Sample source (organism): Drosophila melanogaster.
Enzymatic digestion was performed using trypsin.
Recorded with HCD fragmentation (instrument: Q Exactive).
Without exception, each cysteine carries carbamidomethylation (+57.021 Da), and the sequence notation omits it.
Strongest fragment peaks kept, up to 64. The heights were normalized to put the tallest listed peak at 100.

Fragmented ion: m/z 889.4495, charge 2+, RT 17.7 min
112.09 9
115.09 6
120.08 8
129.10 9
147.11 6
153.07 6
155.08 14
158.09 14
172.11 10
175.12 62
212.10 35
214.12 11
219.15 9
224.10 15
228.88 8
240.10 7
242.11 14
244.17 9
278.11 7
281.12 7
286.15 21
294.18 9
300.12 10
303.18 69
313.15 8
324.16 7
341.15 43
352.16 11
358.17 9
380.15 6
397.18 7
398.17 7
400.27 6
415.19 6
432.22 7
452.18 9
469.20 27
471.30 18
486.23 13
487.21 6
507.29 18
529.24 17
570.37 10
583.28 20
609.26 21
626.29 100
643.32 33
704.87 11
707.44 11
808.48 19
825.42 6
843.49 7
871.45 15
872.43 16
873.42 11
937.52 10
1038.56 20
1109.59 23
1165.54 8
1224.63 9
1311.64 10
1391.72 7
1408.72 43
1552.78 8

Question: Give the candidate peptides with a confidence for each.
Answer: AGPGSPSDATETHVARPK
Reliability: 99%

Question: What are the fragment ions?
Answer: 1408.72 is y13, 212.10 is int. GPG, 469.20 is int. TETH, 1109.59 is y10, 1038.56 is y9, 808.48 is y7, 471.30 is y4, 224.10 is int. PGS-H2O, 242.11 is int. PGS, 704.87 is y13++, 352.16 is b5-H2O, 707.44 is y6, 570.37 is y5, 300.12 is int. PSD, 1311.64 is y12, 937.52 is y8, 129.10 is y1-H2O, 1224.63 is y11, 244.17 is y2, 112.09 is R-NH3 immonium, 1552.78 is y15, 147.11 is y1, 825.42 is y16++, 400.27 is y3

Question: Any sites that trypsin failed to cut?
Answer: None present.

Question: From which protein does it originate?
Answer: Bent, isoform F (bt, D1YSG0), residues 5255 to 5272.